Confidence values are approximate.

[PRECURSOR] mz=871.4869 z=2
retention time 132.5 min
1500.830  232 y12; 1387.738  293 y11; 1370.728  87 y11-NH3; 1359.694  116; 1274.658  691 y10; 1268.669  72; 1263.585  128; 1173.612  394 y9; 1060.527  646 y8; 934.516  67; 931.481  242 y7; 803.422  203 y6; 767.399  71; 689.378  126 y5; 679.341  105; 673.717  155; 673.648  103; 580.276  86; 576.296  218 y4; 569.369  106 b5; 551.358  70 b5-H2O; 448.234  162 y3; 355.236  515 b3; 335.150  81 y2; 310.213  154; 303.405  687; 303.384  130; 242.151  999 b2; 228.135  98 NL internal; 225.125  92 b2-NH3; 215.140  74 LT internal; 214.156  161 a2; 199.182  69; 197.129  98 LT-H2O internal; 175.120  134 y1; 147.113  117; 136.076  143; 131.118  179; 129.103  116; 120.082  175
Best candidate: LQLLTLEQNLQLC[Carbamidomethyl]R
Confidence: 0.99
Other candidates: none in contention
Calculated monoisotopic mass: 1740.9556 Da | Cleavages seen: 12 of 13 | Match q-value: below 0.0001 | Observed mass: 1740.959 Da | Order not fixed by the main ion series: L1-Q2

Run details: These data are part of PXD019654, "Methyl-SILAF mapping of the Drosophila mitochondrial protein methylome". The sample material stems from Drosophila melanogaster. The digest was prepared with trypsin. Fragmentation: HCD.